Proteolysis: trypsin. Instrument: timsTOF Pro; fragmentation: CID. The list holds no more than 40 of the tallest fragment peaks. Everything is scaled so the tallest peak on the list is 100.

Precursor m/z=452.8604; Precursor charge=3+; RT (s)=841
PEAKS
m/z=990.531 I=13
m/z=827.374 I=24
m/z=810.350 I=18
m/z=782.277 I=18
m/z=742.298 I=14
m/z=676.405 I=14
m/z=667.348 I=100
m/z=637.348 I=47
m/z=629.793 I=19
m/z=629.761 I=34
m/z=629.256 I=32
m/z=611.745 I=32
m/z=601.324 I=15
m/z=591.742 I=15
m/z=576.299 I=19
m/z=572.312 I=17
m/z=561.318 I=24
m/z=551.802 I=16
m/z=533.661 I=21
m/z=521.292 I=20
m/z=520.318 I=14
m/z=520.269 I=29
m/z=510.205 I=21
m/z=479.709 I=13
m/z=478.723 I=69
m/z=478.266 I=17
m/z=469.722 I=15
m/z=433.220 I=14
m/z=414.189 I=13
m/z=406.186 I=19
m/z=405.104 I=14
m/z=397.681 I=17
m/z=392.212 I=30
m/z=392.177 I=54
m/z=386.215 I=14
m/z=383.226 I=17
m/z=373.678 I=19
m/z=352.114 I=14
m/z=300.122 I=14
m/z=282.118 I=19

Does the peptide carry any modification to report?
Yes, specifically carbamidomethylation on C6 and carbamidomethylation on C9.

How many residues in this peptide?
11 amino acid residues.

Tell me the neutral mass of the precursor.
In daltons, 1355.559, from (m/z − 1.00728) × 3.

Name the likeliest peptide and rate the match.
  VGEDEC(+57.02)FKC(+57.02)GR, probability 0.99

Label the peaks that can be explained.
392.177: y3
414.189: y6^2
520.269: y4
591.742: b10^2
629.256: y10^2
629.761: y10^2 13C
667.348: y5
810.350: y6-NH3
827.374: y6

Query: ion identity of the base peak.
The peak at m/z 667.348 is assigned to y5, which represents the last 5 residues (FKCGR), charge 1+.

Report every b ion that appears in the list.
b10.

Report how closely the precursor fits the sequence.
Compared with the calculated m/z (452.8606), the error amounts to -0.3 ppm.